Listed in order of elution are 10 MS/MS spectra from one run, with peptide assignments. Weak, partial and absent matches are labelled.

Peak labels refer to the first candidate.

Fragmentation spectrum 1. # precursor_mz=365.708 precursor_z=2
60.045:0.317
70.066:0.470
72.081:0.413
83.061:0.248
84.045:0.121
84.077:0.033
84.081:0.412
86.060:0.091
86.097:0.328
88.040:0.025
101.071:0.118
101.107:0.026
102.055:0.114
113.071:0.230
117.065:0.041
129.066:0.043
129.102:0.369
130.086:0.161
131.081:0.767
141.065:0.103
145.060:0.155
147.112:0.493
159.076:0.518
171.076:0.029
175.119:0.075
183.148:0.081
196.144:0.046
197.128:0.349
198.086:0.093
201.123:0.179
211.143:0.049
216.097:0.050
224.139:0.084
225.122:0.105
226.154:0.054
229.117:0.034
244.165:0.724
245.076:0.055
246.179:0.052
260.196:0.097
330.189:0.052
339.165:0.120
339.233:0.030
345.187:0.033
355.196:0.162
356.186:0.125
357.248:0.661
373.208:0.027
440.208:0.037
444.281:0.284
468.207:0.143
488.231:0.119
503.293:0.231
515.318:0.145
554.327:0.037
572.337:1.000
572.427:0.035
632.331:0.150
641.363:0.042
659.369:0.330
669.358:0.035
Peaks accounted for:
| m/z | ion |
|---|---|
| 147.11 | y1 |
| 260.20 | y2 |
| 357.25 | y3 |
| 444.28 | y4 |
| 515.32 | y5 |
| 572.34 | y6 |
| 659.37 | y7 |
| 330.19 | y7 2+ |
| 159.08 | b2 |
| 216.10 | b3 |
| 129.10 | y1-H2O |
| 130.09 | y1-NH3 |
| 554.33 | y6-H2O |
| 641.36 | y7-H2O |
| 141.07 | b2-H2O |
| 198.09 | b3-H2O |
| 131.08 | a2 |
| 101.07 | internal GA-CO |
| 117.07 | internal SG-CO |
| 129.07 | internal GA |
| 145.06 | internal SG |
| 183.15 | internal PL-CO |
| 211.14 | internal PL |
| 60.05 | imm. S |
| 70.07 | imm. P |
| 84.08 | imm. K-NH3 |
| 86.10 | imm. L/I |
| 101.11 | imm. K |
Sequences that fit:
* ASGASPLK, probability 99%
Residues the ladder does not order: none

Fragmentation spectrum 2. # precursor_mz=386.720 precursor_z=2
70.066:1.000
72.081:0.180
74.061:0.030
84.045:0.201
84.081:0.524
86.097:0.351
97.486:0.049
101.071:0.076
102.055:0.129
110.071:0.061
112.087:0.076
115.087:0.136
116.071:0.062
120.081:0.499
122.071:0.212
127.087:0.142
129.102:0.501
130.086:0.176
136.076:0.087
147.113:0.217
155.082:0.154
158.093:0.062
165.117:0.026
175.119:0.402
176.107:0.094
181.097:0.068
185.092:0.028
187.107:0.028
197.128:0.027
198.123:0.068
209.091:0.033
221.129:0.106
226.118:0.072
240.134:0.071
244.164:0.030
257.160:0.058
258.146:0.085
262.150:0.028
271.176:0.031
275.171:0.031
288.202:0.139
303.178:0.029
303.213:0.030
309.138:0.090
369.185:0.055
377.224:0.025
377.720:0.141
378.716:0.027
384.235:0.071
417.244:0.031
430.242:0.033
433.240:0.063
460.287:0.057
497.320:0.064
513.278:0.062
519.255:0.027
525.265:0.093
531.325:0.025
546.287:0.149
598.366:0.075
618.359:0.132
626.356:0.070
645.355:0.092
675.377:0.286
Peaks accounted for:
| m/z | ion |
|---|---|
| 175.12 | y1 |
| 288.20 | y2 |
| 460.29 | y4 |
| 531.33 | y5 |
| 618.36 | y6 |
| 675.38 | y7 |
| 155.08 | b2 |
| 158.09 | y1-NH3 |
| 271.18 | y2-NH3 |
| 257.16 | y5-H2O 2+ |
| 127.09 | a2 |
| 70.07 | imm. P |
| 74.06 | imm. T |
| 86.10 | imm. L/I |
| 112.09 | imm. R-NH3 |
Sequences that fit:
* PGSATALR, probability 75%
* PGSATAIR, probability 25%
I/L variants: identical fragment masses.

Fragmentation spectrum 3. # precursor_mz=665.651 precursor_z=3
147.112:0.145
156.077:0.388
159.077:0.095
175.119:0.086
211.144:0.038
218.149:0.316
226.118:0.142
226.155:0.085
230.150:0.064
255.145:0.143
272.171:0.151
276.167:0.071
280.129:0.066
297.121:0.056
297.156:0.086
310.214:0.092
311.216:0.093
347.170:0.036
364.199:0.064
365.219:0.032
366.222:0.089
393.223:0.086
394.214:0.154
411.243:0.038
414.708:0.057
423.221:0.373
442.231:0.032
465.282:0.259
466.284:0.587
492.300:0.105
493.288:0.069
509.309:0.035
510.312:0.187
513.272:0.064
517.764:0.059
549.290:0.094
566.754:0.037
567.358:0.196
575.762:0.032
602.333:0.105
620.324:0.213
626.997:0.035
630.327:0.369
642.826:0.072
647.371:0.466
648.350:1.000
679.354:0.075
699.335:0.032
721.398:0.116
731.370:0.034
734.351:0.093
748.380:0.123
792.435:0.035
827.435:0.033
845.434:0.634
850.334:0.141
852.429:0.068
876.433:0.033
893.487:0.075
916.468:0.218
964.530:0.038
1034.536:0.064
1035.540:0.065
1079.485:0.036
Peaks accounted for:
| m/z | ion |
|---|---|
| 147.11 | y1 |
| 218.15 | y2 |
| 549.29 | y5 |
| 620.32 | y6 |
| 748.38 | y7 |
| 845.43 | y8 |
| 423.22 | y8 2+ |
| 916.47 | y9 |
| 679.35 | y13 2+ |
| 159.08 | b2 |
| 850.33 | b8 |
| 1079.49 | b10 |
| 575.76 | b11 2+ |
| 827.44 | y8-H2O |
| 414.71 | y8-NH3 2+ |
| 566.75 | b11-H2O 2+ |
| 442.23 | internal KPDT |
Sequences that fit:
* SASS(ph)PKPDTKAPQATTEAK, probability 80%
* SAS(ph)SPKPDTKAPQATTEAK, probability 15%
The fragments leave the site open.
Species: Macaca mulatta
Probable second peptide in the scan: GAPAAATAPAPTAHK (2+), giving b3 226.12, b4 297.16, y7 721.40, y8 792.44, y9 893.49

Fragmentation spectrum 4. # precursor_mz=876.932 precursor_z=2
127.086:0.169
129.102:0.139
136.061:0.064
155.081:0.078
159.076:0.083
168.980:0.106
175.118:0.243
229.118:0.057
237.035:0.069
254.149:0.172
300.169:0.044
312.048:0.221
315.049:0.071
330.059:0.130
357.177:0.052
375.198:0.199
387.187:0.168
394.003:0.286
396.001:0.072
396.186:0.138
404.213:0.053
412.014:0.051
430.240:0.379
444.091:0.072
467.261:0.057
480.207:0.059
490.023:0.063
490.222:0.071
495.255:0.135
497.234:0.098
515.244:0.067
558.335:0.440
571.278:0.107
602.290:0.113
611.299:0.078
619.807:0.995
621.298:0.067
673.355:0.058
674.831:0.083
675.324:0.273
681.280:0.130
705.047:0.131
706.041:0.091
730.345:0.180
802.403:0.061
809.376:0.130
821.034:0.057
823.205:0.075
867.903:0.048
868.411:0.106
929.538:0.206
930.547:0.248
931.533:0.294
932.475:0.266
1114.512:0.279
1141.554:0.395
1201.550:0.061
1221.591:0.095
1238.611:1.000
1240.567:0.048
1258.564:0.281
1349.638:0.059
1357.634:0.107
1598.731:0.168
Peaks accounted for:
| m/z | ion |
|---|---|
| 175.12 | y1 |
| 430.24 | y4 |
| 558.34 | y5 |
| 673.36 | y6 |
| 802.40 | y7 |
| 1141.55 | y10 |
| 571.28 | y10 2+ |
| 1238.61 | y11 |
| 619.81 | y11 2+ |
| 159.08 | b2 |
| 387.19 | b4 |
| 515.24 | b5 |
| 1221.59 | y11-NH3 |
| 611.30 | y11-NH3 2+ |
| 1349.64 | y12-NH3 |
| 674.83 | y12-H2O 2+ |
| 675.32 | y12-NH3 2+ |
| 254.15 | b3-H2O |
| 497.23 | b5-H2O |
| 730.35 | b14-H2O 2+ |
| 868.41 | prec-NH3 2+ |
| 127.09 | internal PG-CO |
| 155.08 | internal PG |
| 229.12 | internal LD |
| 357.18 | internal LDQ |
| 681.28 | internal PPNQED |
Sequences that fit:
* GTLDQPPNQEDKPGTR, probability 99%
Species: Macaca mulatta | Residues the ladder does not order: G1-T2, L3-D4, P7-Q9, P13-T15

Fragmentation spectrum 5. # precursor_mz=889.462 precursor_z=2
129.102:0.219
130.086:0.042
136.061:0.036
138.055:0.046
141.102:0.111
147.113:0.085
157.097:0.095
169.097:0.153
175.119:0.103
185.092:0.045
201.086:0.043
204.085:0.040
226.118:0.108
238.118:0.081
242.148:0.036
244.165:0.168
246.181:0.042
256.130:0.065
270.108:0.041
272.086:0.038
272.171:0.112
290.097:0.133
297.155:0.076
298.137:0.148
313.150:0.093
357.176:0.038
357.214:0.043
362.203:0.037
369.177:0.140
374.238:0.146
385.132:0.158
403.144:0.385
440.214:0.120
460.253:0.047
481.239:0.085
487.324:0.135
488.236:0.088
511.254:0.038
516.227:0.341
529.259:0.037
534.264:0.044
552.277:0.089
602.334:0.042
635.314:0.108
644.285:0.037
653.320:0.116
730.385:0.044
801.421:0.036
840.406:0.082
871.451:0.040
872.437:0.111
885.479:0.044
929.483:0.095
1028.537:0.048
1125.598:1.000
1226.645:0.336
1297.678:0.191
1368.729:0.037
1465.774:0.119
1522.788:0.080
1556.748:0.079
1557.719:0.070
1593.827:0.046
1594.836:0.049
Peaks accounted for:
| m/z | ion |
|---|---|
| 175.12 | y1 |
| 272.17 | y2 |
| 460.25 | y4 |
| 602.33 | y6 |
| 730.39 | y7 |
| 801.42 | y8 |
| 929.48 | y9 |
| 1028.54 | y10 |
| 1125.60 | y11 |
| 1226.65 | y12 |
| 1297.68 | y13 |
| 1368.73 | y14 |
| 1465.77 | y15 |
| 1522.79 | y16 |
| 1593.83 | y17 |
| 185.09 | b2 |
| 256.13 | b3 |
| 313.15 | b4 |
| 481.24 | b6 |
| 552.28 | b7 |
| 653.32 | b8 |
| 238.12 | b3-H2O |
| 534.26 | b7-H2O |
| 635.31 | b8-H2O |
| 157.10 | a2 |
| 141.10 | internal PA-CO |
| 169.10 | internal PA |
| 226.12 | internal PAG |
| 297.16 | internal AGPA |
| 357.18 | internal ASTP |
| 1594.84 | y17 iso1 |
Sequences that fit:
* SPAGPAATPVQAQAASTPR, probability 99%
Residues the ladder does not order: S1-P2, S16-T17

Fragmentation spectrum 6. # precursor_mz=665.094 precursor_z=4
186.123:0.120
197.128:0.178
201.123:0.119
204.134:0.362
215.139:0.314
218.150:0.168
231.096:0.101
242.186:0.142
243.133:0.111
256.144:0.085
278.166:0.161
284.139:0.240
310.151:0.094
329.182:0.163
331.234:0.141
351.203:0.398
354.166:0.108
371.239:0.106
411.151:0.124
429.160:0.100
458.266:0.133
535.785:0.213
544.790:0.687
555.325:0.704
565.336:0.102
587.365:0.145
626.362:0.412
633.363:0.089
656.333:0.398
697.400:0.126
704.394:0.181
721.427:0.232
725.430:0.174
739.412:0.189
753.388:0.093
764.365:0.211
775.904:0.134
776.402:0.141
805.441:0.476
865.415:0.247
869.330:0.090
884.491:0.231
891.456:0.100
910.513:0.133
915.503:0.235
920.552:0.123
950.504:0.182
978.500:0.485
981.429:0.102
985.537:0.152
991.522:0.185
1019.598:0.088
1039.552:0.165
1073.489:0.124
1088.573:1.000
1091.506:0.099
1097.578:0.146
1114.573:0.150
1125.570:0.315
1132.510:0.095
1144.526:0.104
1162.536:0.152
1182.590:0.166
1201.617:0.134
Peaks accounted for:
| m/z | ion |
|---|---|
| 371.24 | y3 |
| 186.12 | y3 2+ |
| 458.27 | y4 |
| 555.33 | y5 |
| 278.17 | y5 2+ |
| 626.36 | y6 |
| 725.43 | y7 |
| 910.51 | y9 |
| 1039.55 | y10 |
| 739.41 | y15 2+ |
| 243.13 | b2 |
| 354.17 | b3-H2O |
| 1091.51 | b10-H2O |
| 1162.54 | b11-H2O |
| 865.42 | b17-H2O 2+ |
| 215.14 | a2 |
| 329.18 | internal AKE |
Sequences that fit:
* EIEVLEHGDSAPAAAKENAVAPSPVR, probability 90%
Species: Macaca mulatta | Residues the ladder does not order: E1-I2, E3-A11, P12-K16, N18-A19, P24-R26

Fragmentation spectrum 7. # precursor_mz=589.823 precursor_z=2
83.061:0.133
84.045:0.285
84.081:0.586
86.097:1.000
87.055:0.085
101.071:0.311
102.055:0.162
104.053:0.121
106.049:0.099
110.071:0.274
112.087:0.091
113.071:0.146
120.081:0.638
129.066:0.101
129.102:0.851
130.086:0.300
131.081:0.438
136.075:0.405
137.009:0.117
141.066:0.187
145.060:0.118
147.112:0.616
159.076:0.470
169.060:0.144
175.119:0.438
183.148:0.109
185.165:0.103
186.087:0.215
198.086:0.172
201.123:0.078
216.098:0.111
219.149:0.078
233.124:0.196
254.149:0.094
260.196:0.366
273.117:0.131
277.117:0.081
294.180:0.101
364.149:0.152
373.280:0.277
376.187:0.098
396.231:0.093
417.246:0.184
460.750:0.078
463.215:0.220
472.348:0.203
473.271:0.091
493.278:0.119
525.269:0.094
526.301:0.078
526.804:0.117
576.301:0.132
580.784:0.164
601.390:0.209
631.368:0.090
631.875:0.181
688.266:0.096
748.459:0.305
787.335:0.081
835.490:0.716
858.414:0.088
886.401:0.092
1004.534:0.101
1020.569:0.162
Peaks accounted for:
| m/z | ion |
|---|---|
| 147.11 | y1 |
| 260.20 | y2 |
| 373.28 | y3 |
| 472.35 | y4 |
| 601.39 | y5 |
| 748.46 | y6 |
| 835.49 | y7 |
| 1020.57 | y9 |
| 159.08 | b2 |
| 216.10 | b3 |
| 129.10 | y1-H2O |
| 130.09 | y1-NH3 |
| 473.27 | y8-H2O 2+ |
| 141.07 | b2-H2O |
| 198.09 | b3-H2O |
| 131.08 | a2 |
| 145.06 | internal SG |
| 186.09 | internal GQ |
| 273.12 | internal SGQ |
| 277.12 | internal FE |
| 364.15 | internal SFE |
| 376.19 | internal FEV |
| 463.22 | internal SFEV |
| 84.05 | imm. E-H2O |
| 84.08 | imm. K-NH3 |
| 86.10 | imm. L/I |
| 101.07 | imm. Q |
| 102.06 | imm. E |
| 120.08 | imm. F |
Sequences that fit:
* ASGQSFEVILK, probability 99%
Residues the ladder does not order: A1-S2

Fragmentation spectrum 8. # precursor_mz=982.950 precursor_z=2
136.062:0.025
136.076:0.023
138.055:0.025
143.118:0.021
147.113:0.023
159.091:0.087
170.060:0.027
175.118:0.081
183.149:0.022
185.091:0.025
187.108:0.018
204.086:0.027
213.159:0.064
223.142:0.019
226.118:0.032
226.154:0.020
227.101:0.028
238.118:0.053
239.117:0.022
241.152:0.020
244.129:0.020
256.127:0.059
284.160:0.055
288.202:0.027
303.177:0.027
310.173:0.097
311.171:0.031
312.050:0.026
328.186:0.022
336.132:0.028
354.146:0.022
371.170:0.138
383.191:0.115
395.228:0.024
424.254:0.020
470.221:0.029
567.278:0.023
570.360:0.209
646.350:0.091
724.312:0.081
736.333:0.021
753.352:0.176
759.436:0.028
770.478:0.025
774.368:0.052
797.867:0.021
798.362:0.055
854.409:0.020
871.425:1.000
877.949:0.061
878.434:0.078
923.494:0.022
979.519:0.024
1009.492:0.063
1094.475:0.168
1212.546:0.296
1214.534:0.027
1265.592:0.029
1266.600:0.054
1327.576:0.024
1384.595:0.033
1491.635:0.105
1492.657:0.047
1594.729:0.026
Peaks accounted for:
| m/z | ion |
|---|---|
| 175.12 | y1 |
| 303.18 | y3 |
| 774.37 | y8 |
| 871.43 | y9 |
| 1212.55 | y12 |
| 1327.58 | y13 |
| 1384.60 | y14 |
| 1594.73 | y16 |
| 797.87 | y16 2+ |
| 371.17 | b3 |
| 753.35 | b7 |
| 1094.48 | b10 |
| 185.09 | internal PS |
| 227.10 | internal PE |
| 383.19 | internal PLGD |
| 395.23 | internal PSPL |
| 567.28 | internal PSPLGD |
| 159.09 | imm. W |
Sequences that fit:
* WPSPLGDPEDPPSTGEGAR, probability 90%
Species: Macaca mulatta | Residues the ladder does not order: W1-S3, P4-L5, P8-D10, P12-E16, G17-A18

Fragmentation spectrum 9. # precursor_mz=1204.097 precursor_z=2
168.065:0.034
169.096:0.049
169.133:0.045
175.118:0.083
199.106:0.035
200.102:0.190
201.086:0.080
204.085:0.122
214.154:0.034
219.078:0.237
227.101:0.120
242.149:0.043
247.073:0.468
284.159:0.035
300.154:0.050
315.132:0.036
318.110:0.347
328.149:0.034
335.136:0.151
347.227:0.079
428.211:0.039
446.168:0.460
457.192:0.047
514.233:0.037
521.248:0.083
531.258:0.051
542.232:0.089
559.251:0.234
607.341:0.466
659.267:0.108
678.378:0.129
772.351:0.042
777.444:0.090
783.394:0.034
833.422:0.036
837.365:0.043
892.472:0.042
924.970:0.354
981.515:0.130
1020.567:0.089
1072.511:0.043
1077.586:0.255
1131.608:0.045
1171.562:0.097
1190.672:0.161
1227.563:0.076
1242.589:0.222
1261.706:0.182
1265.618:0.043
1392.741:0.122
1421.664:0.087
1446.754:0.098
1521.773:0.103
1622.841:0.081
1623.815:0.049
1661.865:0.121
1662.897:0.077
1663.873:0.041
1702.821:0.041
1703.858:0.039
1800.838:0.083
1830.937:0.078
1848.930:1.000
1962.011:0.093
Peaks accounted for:
| m/z | ion |
|---|---|
| 347.23 | y3 |
| 607.34 | y5 |
| 678.38 | y6 |
| 777.44 | y7 |
| 892.47 | y8 |
| 1020.57 | y9 |
| 1077.59 | y10 |
| 1190.67 | y11 |
| 1261.71 | y12 |
| 1392.74 | y13 |
| 1622.84 | y15 |
| 1848.93 | y17 |
| 924.97 | y17 2+ |
| 1962.01 | y18 |
| 981.52 | y18 2+ |
| 247.07 | b2 |
| 318.11 | b3 |
| 446.17 | b4 |
| 559.25 | b5 |
| 1800.84 | b17 |
| 219.08 | a2 |
| 531.26 | a5 |
| 169.10 | internal AP |
| 199.11 | internal PE-CO |
| 200.10 | internal AQ |
| 214.15 | internal QL-CO |
| 227.10 | internal PE |
| 242.15 | internal QL |
| 328.15 | internal PET |
| 457.19 | internal PETE |
| 659.27 | internal PETEMA |
Sequences that fit:
* DMAQLPETEMALGKDVAPYTVK, probability 99%
Residues the ladder does not order: D1-M2, P6-E7, T8-E9, P18-Y19, T20-K22

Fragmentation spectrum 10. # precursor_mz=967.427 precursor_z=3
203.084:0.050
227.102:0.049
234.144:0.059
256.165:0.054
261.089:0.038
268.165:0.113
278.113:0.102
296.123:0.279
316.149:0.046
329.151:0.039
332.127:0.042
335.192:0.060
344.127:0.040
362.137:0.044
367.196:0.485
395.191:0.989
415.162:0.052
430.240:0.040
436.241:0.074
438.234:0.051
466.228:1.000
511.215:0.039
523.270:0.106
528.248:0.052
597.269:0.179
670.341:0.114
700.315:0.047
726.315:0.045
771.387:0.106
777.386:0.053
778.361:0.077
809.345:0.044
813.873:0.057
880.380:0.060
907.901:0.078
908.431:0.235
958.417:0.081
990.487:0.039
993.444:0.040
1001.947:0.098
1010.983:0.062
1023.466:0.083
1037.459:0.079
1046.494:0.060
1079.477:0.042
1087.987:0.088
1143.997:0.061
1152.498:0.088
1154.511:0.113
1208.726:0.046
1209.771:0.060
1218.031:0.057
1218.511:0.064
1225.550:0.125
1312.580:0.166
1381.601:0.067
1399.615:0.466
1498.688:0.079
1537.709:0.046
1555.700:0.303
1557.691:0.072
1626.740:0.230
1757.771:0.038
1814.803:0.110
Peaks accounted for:
| m/z | ion |
|---|---|
| 234.14 | y2 |
| 335.19 | y3 |
| 436.24 | y4 |
| 523.27 | y5 |
| 670.34 | y6 |
| 771.39 | y7 |
| 1023.47 | y9 |
| 1154.51 | y10 |
| 1225.55 | y11 |
| 1312.58 | y12 |
| 1399.62 | y13 |
| 700.32 | y13 2+ |
| 1498.69 | y14 |
| 1555.70 | y15 |
| 778.36 | y15 2+ |
| 1626.74 | y16 |
| 813.87 | y16 2+ |
| 1757.77 | y17 |
| 1814.80 | y18 |
| 907.90 | y18 2+ |
| 958.42 | y19 2+ |
| 1001.95 | y20 2+ |
| 1037.46 | y21 2+ |
| 1087.99 | y22 2+ |
| 1152.50 | y23 2+ |
| 1218.03 | y24 2+ |
| 296.12 | b3 |
| 395.19 | b4 |
| 466.23 | b5 |
| 597.27 | b6 |
| 726.32 | b7 |
| 1381.60 | y13-H2O |
| 1079.48 | y22-NH3 2+ |
| 1144.00 | y23-NH3 2+ |
| 278.11 | b3-H2O |
| 809.35 | b8-H2O |
| 880.38 | b9-H2O |
| 367.20 | a4 |
| 438.23 | a5 |
| 203.08 | internal AM |
| 261.09 | internal ME |
| 268.17 | internal PVA |
| 332.13 | internal AME |
| 344.13 | internal MET-H2O |
| 362.14 | internal MET |
| 528.25 | internal PVAME |
Sequences that fit:
* (pyro)-QSPVAMETASTGMAGVSSAMDHTFSTTSK, probability 99%
Species: Macaca mulatta | Residues the ladder does not order: Q1-P3, D21-H22, S28-K29

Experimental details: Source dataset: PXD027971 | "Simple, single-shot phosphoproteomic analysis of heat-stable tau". Species in the dataset: Macaca mulatta and Rattus norvegicus. Conditions of this sample: material: dorsolateral prefrontal cortex; time: 25.3 years of age; age group: aged; extract: heat-stable fraction, total lysate (unenriched). The enzyme used for digestion was trypsin. The instrument in this experiment was Q Exactive.